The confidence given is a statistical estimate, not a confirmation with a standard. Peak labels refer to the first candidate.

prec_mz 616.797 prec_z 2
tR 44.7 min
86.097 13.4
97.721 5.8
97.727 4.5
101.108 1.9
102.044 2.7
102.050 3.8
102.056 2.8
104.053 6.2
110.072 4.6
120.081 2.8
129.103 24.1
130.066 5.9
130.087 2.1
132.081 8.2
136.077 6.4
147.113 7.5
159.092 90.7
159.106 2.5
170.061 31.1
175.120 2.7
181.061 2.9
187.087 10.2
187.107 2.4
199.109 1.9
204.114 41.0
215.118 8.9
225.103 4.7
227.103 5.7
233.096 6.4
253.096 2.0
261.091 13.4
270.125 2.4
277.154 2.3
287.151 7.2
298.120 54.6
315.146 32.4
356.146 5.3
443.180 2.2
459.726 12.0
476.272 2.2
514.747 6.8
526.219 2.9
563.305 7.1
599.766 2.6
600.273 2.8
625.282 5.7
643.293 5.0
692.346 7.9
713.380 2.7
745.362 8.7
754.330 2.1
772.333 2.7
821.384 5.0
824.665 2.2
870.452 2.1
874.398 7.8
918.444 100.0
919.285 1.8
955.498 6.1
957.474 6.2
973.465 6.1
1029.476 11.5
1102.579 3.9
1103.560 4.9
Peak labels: 147.113 y1 +K, 476.272 y4 +TVE, 563.305 y5 +S, 692.346 y6 +E, 821.384 y7 +E, 918.444 y8 +P, 459.726 y8²⁺, 315.146 b2 +WQ, 129.103 y1-H2O, 130.087 y1-NH3, 1029.476 y9-NH3, 514.747 y9-H2O²⁺, 298.120 b2-NH3, 287.151 a2, 199.109 internal PE-CO, 227.103 internal PE, 356.146 internal PEE, 443.180 internal PEES, 643.293 internal PEESTV, 101.108 K immonium, 102.056 E immonium, 159.092 W immonium
Best hit: WQPEESTVEK
Match probability: 0.99
Alternative assignments: nothing close
Modified residues: none; Intensity explained: 60%; Backbone bonds with an ion: 6 of 9; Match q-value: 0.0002; Neutral mass: 1231.579 Da; Order not fixed by the main ion series: W1-Q2, T7-E9

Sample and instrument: Sample species: Nematostella vectensis. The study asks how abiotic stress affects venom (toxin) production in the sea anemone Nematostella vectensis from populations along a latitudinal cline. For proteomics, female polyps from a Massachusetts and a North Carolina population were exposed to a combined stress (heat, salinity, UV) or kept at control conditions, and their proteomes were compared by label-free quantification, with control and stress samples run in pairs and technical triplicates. The protease used was trypsin. Instrument used: Q Exactive. Fragmentation used: HCD.